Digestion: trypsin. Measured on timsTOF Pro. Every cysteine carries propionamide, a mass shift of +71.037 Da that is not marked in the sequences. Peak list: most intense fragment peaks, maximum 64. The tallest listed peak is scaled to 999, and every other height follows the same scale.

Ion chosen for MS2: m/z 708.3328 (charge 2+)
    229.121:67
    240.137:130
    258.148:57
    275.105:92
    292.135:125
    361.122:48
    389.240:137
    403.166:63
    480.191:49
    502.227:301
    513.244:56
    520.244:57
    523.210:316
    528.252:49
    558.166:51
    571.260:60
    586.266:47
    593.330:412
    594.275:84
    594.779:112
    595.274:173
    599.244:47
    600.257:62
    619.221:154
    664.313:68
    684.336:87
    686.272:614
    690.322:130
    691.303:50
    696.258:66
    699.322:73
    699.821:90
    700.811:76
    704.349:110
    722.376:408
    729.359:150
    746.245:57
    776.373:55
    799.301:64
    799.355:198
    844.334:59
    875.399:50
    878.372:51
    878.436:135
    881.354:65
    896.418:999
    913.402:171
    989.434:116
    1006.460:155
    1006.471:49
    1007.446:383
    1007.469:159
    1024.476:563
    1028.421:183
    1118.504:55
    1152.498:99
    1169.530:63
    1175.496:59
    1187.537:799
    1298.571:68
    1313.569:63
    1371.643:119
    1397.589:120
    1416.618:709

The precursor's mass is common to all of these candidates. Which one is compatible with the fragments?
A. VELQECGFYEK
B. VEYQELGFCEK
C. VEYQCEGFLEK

Candidate C: VEYQCEGFLEK.

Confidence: firm, 99%
Peak assignments:
- y7+, 896.418
- y9+, 1187.537
- y8+, 1024.476
- y5+, 593.330
- y6+, 722.376
- y8-NH3+, 1007.446
- b4-H2O+, 502.227
- y3+, 389.240
- y9++ isotope, 594.779
- precursor-NH3++, 699.821
- y9++, 594.275
- precursor-H2O++, 699.322
- y10-H2O+, 1298.571
- b2+, 229.121
- y9-H2O+, 1169.530
- y2-H2O+, 258.148
- b4+, 520.244
- y8-H2O+, 1006.471